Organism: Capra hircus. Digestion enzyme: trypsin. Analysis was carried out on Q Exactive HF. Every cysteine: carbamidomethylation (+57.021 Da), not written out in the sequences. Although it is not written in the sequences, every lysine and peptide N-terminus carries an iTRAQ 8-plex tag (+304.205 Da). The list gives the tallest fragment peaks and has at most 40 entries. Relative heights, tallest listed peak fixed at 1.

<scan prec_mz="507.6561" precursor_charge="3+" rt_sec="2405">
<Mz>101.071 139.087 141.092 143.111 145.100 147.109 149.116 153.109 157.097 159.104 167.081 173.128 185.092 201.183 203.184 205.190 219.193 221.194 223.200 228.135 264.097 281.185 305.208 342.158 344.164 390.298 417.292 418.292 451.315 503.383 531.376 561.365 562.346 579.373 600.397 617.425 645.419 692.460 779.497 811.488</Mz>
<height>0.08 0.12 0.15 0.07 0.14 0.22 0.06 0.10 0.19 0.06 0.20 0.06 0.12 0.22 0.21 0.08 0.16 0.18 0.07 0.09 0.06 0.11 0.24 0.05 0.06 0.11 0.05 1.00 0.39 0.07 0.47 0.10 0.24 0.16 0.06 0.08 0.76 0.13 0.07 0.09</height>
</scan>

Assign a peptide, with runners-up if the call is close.
LLNPSLQK, confident

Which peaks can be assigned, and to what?
b1: 418.292
b3: 645.419
b2: 531.376
y1: 451.315
whole tag: 305.208
y2-17: 562.346
int PS-18: 167.081
int PS-28: 157.097
y2: 579.373
y3: 692.460
int PS: 185.092
a1: 390.298
y2-18: 561.365
b5-18: 811.488
int LN: 228.135
a3: 617.425
immonium Q: 101.071
a2: 503.383

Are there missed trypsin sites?
None.

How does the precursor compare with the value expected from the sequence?
Taking 507.6589 as the calculated m/z, the error equals -5.4 ppm.

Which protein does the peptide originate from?
Exportin-5 (XPO5, A0A452E7E6), residues 1120 to 1127 (not unique: other genes encoding it, 3).